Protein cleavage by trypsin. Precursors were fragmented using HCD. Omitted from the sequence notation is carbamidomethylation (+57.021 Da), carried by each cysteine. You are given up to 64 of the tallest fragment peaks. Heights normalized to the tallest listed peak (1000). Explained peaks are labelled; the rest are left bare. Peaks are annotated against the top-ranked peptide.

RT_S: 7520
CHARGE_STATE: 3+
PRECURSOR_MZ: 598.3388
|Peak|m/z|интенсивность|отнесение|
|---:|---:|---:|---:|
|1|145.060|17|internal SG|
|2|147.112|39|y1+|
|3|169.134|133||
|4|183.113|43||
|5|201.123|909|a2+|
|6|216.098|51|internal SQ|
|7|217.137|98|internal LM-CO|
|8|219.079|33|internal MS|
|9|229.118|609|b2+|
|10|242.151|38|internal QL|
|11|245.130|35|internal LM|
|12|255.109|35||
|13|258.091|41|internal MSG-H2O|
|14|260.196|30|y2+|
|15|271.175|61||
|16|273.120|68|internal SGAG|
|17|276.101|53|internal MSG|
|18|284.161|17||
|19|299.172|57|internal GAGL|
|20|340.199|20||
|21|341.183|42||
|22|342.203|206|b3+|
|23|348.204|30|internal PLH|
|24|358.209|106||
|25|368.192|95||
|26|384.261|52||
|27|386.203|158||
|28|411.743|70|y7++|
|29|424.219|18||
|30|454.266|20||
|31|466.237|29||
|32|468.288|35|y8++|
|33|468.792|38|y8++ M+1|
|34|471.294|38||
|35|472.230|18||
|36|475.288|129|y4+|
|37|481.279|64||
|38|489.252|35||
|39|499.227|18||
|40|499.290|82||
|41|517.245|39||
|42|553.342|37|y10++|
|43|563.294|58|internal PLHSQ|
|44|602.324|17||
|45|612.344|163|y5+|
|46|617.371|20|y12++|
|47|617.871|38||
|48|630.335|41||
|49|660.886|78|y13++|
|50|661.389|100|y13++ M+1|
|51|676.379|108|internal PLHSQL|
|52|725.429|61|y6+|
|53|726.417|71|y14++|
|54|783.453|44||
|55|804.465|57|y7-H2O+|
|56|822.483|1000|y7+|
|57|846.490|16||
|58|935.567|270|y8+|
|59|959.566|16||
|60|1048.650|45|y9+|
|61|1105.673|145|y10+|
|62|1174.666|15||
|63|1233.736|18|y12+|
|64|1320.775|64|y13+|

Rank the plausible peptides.
DLLMSGAGLLPLHSQLK - 0.99

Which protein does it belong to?
Uncharacterized protein (Bd2852, Q6MJC8, Bdellovibrio bacteriovorus), residues 107 to 123.

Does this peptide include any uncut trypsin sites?
None were missed.

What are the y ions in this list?
y1, y2, y4, y5, y6, y7, y8, y9, y10, y12, y13 and y14.